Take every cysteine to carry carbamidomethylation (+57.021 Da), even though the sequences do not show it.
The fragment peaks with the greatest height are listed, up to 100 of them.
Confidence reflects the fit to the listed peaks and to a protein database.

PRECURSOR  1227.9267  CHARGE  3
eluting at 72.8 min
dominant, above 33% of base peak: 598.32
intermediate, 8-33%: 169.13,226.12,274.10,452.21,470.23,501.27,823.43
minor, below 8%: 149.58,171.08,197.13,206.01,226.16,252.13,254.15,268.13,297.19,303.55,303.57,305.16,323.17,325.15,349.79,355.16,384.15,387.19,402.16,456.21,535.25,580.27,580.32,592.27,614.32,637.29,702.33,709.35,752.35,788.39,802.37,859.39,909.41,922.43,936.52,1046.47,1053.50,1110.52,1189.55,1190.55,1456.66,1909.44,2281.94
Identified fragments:
| m/z | ion |
|---|---|
| 501.27 | y4 |
| 598.32 | y5 |
| 823.43 | y7 |
| 936.52 | y8 |
| 274.10 | b3 |
| 402.16 | b5 |
| 752.35 | b9 |
| 922.43 | b11 |
| 1189.55 | b14 |
| 1456.66 | b17 |
| 387.19 | y3-NH3 |
| 580.32 | y5-H2O |
| 709.35 | y6-NH3 |
| 384.15 | b5-H2O |
| 580.27 | b7-H2O |
| 637.29 | b8-H2O |
| 169.13 | internal-PV-CO |
| 171.08 | internal-P[Oxidation]G |
| 197.13 | internal-PV |
| 226.12 | internal-PQ |
| 252.13 | internal-PGP |
| 254.15 | internal-GPV |
| 268.13 | internal-GPP[Oxidation] |
| 323.17 | internal-PQP |
| 325.15 | internal-GPP[Oxidation]G |
| 355.16 | internal-PQE |
| 452.21 | internal-PPQE |
| 535.25 | internal-PP[Oxidation]GPP[Oxidation]G |
Peptide matches:
* TGDAGPVGPP[Oxidation]GPP[Oxidation]GP[Oxidation]PGPPGPPSGGFDFSFLPQPPQEK 15%
* TGDAGPVGPP[Oxidation]GP[Oxidation]PGPP[Oxidation]GPPGPPSGGFDFSFLPQPPQEK 15%

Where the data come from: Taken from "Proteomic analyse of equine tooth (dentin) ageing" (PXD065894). The biological source of the sample is Equus caballus. The protein sample was treated with trypsin for digestion. Acquisition instrument: Q Exactive HF.